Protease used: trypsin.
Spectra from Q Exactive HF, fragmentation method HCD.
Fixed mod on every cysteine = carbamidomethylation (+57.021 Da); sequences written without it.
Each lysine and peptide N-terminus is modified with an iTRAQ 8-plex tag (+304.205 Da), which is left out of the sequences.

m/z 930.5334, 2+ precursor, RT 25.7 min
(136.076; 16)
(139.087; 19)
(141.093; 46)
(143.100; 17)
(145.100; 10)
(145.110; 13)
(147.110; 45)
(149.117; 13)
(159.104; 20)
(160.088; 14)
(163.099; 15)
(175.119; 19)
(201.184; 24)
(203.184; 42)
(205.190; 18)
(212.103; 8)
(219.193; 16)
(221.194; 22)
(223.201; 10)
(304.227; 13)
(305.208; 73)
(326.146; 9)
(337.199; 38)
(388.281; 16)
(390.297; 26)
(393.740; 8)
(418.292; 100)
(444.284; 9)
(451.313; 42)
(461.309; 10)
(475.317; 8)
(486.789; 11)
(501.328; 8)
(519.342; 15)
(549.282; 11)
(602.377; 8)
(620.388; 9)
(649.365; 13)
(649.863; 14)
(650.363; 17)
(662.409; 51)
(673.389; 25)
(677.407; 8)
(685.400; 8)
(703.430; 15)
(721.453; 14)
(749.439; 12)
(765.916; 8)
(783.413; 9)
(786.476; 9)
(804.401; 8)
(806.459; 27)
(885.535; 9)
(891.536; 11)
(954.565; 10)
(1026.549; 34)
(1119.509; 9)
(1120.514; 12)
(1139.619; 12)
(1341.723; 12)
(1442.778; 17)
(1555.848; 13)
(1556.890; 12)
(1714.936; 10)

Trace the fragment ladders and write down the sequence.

The neutral mass of the precursor (m/z 930.5334, 2+) is 1859.052 Da.

The y-ion series, read from the C-terminus, with a start of 19.018 (water plus a proton):
y1 451.313: +432.295 = K(+304.21)
y3 662.409: +211.096 = possibly N + P (order not shown)
y4 749.439: +87.030 = S
y5 806.459: +57.020 = G
y7 1026.549: +220.090 = possibly G + Y (order not shown)
y8 1139.619: +113.070 = L/I
y10 1341.723: +202.104 = possibly T + T
y11 1442.778: +101.055 = T
The whole peptide (MH+) lies 417.28 above the last y ion, matching L/I with the terminal +304.21

With a proton (1.007) as the starting point, the b ladder from the N-terminus reads:
b1 418.292: +417.285 = L/I with the terminal +304.21
b2 519.342: +101.050 = T
b3 620.388: +101.046 = T
b? 891.536: +271.148 = possibly D + R (order not shown)

From b 620.388, y 1139.619 and the neutral mass: 101.06 = T
From b 891.536, y 1026.549 and the neutral mass: 57.02 = G
From b 891.536, y 806.459 and the neutral mass: 163.07 = Y

These singly charged ions give only part of the sequence: LTTTLGYGS<gap 211.096>K. Mass does not tell L from I, so L stands for either.

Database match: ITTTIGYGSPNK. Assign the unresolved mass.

Gap 211.096 -> PN (211.096)
The whole peptide comes to 1859.061 Da, against 1859.052 measured.

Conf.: firm
Peak annotations: 136.076 -> immonium Y; 305.208 -> cleaved tag; 390.297 -> a1; 418.292 -> b1; 451.313 -> y1; 501.328 -> b2-H2O; 519.342 -> b2; 602.377 -> b3-H2O; 620.388 -> b3; 662.409 -> y3; 703.430 -> b4-H2O; 749.439 -> y4; 806.459 -> y5; 891.536 -> b6; 1026.549 -> y7; 1139.619 -> y8; 1341.723 -> y10; 1442.778 -> y11